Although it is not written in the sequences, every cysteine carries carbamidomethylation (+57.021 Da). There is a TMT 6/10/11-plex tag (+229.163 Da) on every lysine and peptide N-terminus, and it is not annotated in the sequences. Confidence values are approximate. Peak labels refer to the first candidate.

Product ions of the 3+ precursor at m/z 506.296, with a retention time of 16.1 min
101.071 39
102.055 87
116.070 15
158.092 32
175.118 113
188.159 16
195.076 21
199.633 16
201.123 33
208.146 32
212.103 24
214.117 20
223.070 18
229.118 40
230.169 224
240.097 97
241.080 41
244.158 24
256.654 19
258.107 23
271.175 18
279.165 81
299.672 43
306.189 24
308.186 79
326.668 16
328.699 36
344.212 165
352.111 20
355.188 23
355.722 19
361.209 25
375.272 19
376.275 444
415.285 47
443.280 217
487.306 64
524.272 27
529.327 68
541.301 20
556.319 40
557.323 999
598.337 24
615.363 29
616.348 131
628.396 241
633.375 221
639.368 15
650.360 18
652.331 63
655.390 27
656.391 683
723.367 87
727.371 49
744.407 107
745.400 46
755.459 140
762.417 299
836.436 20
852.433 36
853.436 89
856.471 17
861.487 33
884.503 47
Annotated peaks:
y1: 376.275
y3: 633.375
y4: 762.417
y5: 861.487
b1: 344.212
b2: 443.280
b3: 557.323
b4: 656.391
b5: 755.459
b6: 884.503
y2-18: 487.306
y2-18^2+: 244.158
y3-18: 615.363
y3-17: 616.348
y3-18^2+: 308.186
y4-18: 744.407
b4-17: 639.368
a2: 415.285
a3: 529.327
a4: 628.396
internal VE-28: 201.123
internal VN: 214.117
internal VE: 229.118
internal EQ-18: 240.097
internal EQ: 258.107
Q immonium: 101.071
E immonium: 102.055
intact tag: 230.169
Candidate sequences: {"NVNVVEQEK": "almost certain, 99%"}
Elemental formula: C60[13C]8H115N15[15N]2O21; Monoisotopic mass: 1515.8663 Da; Intensity explained: 79%; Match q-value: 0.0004; Neutral mass: 1515.866 Da; Order taken from the database: Q7-E8

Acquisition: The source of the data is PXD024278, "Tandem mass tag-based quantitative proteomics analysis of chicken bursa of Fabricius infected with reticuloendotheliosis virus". Sample: Gallus gallus. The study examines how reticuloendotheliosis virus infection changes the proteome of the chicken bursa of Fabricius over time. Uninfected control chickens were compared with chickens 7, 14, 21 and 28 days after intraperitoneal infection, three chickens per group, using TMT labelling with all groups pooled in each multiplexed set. Experimental condition: strain: specific-pathogen-free chicken; material: bursa of Fabricius; fraction: 5. The sample was digested using trypsin. The instrument was Q Exactive Plus, and the fragmentation method was HCD.